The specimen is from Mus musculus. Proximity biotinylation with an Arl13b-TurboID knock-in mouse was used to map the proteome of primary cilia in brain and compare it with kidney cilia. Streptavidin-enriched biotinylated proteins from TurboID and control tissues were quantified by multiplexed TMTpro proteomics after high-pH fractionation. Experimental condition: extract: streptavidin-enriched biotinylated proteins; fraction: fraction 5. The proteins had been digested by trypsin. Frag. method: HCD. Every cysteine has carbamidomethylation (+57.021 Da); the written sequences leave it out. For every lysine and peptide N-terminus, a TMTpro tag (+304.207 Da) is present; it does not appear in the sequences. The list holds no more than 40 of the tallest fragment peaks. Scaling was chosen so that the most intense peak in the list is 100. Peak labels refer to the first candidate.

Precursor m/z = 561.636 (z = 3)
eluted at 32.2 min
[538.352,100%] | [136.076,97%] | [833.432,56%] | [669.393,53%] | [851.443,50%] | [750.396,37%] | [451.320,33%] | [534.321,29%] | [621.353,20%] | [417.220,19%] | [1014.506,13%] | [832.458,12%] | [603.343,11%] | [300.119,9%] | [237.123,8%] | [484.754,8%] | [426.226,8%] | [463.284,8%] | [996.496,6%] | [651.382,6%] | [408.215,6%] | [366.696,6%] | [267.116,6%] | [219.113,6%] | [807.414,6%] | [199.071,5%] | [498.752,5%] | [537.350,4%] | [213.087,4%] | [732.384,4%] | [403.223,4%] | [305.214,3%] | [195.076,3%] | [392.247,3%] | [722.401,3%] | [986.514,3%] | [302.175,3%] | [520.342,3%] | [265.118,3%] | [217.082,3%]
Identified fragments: 136.08 (Imm-Y) | 199.07 (int(SE-H2O)) | 217.08 (int(SE)) | 237.12 (int(TY-CO)) | 265.12 (int(TY)) | 305.21 (intact tag) | 392.25 (b1+) | 408.22 (y4-NH3++) | 451.32 (y1+) | 463.28 (b2+) | 520.34 (y2-H2O+) | 534.32 (b3+) | 538.35 (y2+) | 603.34 (b4-H2O+) | 621.35 (b4+) | 651.38 (y3-H2O+) | 669.39 (y3+) | 722.40 (a5+) | 732.38 (b5-H2O+) | 750.40 (b5+) | 832.46 (y4+) | 833.43 (b6-H2O+) | 851.44 (b6+) | 986.51 (a7+) | 996.50 (b7-H2O+) | 1014.51 (b7+)
Shortlist:
  SAASETYMSK | 99%
Monoisotopic mass: 1681.8842 Da | Protein: SLIT-ROBO Rho GTPase-activating protein 3 (Srgap3, Q812A2) | Protein positions: 413-422 | Order taken from the database: none